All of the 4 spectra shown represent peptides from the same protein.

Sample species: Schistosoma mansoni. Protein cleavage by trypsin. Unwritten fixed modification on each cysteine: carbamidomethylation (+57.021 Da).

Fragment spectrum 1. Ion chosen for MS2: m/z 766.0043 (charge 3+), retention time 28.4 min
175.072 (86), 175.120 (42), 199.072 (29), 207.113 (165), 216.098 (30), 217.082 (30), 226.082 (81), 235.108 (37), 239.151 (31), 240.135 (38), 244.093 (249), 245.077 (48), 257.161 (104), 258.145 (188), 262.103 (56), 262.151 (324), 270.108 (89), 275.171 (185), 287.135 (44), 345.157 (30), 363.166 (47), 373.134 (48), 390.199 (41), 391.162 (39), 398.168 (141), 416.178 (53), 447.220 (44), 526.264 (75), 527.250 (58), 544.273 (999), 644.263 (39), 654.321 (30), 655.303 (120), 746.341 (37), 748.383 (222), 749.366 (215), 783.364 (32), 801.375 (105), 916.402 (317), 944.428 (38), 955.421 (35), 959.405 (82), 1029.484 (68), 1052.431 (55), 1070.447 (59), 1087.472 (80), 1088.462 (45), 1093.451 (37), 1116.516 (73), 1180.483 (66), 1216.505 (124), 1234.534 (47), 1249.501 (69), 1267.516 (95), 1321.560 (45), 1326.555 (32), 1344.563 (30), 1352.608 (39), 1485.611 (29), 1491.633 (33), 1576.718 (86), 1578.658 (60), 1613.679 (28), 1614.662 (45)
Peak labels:
- 544.273: y5
- 916.402: y8
- 244.093: b3-H2O
- 258.145: y2-NH3
- 275.171: y2
- 207.113: int(SF-CO)
- 398.168: int(QPGD)
- 655.303: y6-NH3
- 801.375: y7
- 257.161: y2-H2O
- 1267.516: b11
- 270.108: int(PGD)
- 175.072: b2
- 526.264: y5-H2O
- 1116.516: y10
- 1249.501: b11-H2O
- 1029.484: y9
- 1180.483: b10
- 527.250: y5-NH3
- 262.103: b3
- 1052.431: b9
- 373.134: int(QED)
- 245.077: int(ED)
- 363.166: int(SFQ)
- 447.220: y4
- 390.199: y3
- 391.162: b4-H2O
- 944.428: y16 2+
- 235.108: int(SF)
- 783.364: y7-H2O
- 654.321: y6-H2O
- 345.157: int(SFQ-H2O)
- 216.098: int(QS)
- 217.082: int(ED-CO)
Peptide: SSSFQEDRDQSIDEQPGDQK - secure

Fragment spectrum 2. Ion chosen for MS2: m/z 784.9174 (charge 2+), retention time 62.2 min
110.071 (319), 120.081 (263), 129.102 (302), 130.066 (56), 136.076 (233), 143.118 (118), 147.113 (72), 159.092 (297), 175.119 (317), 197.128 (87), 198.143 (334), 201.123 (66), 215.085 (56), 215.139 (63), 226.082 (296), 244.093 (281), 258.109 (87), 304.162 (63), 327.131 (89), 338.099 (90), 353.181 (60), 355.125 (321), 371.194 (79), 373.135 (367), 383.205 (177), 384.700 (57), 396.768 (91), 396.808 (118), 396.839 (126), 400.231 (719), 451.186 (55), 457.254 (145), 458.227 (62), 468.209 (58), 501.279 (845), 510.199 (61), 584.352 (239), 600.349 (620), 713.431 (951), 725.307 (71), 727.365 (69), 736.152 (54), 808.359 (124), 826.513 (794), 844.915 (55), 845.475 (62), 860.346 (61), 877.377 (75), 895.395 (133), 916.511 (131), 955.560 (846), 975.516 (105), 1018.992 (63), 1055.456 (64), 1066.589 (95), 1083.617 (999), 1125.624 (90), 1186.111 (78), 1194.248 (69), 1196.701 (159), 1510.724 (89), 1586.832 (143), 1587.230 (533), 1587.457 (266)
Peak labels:
- 1083.617: y10
- 713.431: y7
- 955.560: y9
- 501.279: y5
- 826.513: y8
- 400.231: y4
- 600.349: y6
- 373.135: b3
- 355.125: b3-H2O
- 175.119: y1
- 226.082: b2-H2O
- 244.093: b2
- 383.205: y4-NH3
- 1196.701: y11
- 1066.589: y10-NH3
- 258.109: int(QE)
- 371.194: int(ELQ)
- 725.307: b6-H2O
- 201.123: int(VT)
- 353.181: int(ELQ-H2O)
- 468.209: b4-H2O
Peptide: ENELQELLVTPAGR - secure

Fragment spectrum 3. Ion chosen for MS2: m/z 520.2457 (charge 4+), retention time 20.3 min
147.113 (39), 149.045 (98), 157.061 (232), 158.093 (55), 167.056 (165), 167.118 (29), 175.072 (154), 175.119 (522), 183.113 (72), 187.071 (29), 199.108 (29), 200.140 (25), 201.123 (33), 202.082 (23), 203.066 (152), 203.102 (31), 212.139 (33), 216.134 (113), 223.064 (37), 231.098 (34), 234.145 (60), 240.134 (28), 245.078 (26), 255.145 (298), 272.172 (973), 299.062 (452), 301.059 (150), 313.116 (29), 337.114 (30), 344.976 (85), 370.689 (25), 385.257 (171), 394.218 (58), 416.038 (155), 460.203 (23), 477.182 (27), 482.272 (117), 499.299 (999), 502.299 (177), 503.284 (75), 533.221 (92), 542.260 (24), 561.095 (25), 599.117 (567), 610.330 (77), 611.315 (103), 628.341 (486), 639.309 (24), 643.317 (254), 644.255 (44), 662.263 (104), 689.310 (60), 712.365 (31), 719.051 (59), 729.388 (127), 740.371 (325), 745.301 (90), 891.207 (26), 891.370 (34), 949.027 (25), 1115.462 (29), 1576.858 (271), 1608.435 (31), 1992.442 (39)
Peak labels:
- 499.299: y4
- 272.172: y2
- 175.119: y1
- 628.341: y5
- 255.145: y2-NH3
- 385.257: y3
- 175.072: a2
- 203.066: b2
- 729.388: y6
- 482.272: y4-NH3
- 216.134: int(SK)
- 662.263: b6
- 611.315: y5-NH3
- 533.221: b5
- 745.301: b7-H2O
- 610.330: y5-H2O
- 158.093: y1-NH3
- 644.255: b6-H2O
- 891.370: b8
- 231.098: int(ET)
- 203.102: int(TT)
- 712.365: y6-NH3
- 245.078: int(DE)
- 460.203: int(SKDE)
Peptide: SDSKDETQKNDTTENIPR - secure

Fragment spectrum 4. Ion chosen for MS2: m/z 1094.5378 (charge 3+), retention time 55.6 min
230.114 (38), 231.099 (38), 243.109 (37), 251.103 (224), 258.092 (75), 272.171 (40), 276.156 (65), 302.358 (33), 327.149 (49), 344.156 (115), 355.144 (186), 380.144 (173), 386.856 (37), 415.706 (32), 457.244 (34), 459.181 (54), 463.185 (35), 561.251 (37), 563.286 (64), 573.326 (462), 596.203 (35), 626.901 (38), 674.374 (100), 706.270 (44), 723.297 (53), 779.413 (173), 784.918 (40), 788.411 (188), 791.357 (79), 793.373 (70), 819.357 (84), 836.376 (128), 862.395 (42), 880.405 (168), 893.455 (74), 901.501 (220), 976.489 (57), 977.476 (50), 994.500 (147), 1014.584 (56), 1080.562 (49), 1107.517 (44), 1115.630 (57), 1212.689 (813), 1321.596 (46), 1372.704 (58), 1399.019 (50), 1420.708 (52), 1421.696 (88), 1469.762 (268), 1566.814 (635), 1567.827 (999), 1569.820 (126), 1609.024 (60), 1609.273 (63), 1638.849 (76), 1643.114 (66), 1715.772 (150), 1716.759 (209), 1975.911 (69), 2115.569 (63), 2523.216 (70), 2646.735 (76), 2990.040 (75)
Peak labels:
- 1567.827: y14 isotope
- 1212.689: y11
- 1566.814: y14
- 573.326: y5
- 1469.762: y13
- 251.103: b2
- 901.501: y8
- 788.411: y7
- 355.144: int(PPC)
- 380.144: b3
- 1715.772: b15
- 836.376: b7
- 344.156: int(TQN)
- 674.374: y6
- 819.357: b7-NH3
- 258.092: int(PC)
- 276.156: y2
- 1372.704: y12
- 1115.630: y10
- 1014.584: y9
- 723.297: b6
- 706.270: b6-NH3
- 230.114: int(TQ)
- 231.099: int(ET)
- 243.109: int(QN)
- 463.185: b4-H2O
- 457.244: int(TQNI)
Peptide: SYETQNISTEDKTFAPPCPTLINTPSIEK - secure

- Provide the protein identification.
  SBF2 domain-containing protein (A0A3Q0KMZ7).

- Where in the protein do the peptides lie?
  SDSKDETQKNDTTENIPR (90-107), SSSFQEDRDQSIDEQPGDQK (210-229), SYETQNISTEDKTFAPPCPTLINTPSIEK (292-320), ENELQELLVTPAGR (344-357).

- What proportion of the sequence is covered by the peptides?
  81/523 residues (15%).